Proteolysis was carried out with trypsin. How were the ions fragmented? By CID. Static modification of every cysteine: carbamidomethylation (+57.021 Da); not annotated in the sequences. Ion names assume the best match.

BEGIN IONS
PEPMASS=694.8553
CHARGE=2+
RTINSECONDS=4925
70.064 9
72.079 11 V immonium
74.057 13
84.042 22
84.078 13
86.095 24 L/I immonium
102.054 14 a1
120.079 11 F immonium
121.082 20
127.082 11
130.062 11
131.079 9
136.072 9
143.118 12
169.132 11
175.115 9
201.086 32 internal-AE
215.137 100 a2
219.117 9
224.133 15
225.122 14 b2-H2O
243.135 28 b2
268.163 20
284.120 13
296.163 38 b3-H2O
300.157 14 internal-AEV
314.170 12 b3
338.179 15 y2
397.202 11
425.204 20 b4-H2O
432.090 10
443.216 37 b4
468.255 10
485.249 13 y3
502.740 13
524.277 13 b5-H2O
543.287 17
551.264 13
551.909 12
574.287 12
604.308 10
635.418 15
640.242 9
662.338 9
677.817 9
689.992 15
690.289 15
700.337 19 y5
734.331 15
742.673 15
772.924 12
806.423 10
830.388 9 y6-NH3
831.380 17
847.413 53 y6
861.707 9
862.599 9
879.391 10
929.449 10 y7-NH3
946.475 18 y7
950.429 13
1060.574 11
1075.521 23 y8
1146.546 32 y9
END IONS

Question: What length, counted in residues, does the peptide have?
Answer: 11 residues.

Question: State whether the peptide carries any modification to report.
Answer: No, there is none to report.

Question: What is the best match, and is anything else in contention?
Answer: ELAEVFNTFYR
Match confidence: highly likely, 90%
Alternatives: none

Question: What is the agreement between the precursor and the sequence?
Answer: Computed m/z 694.8459, giving +13.6 ppm error.

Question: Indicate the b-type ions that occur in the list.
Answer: b2, b3 and b4.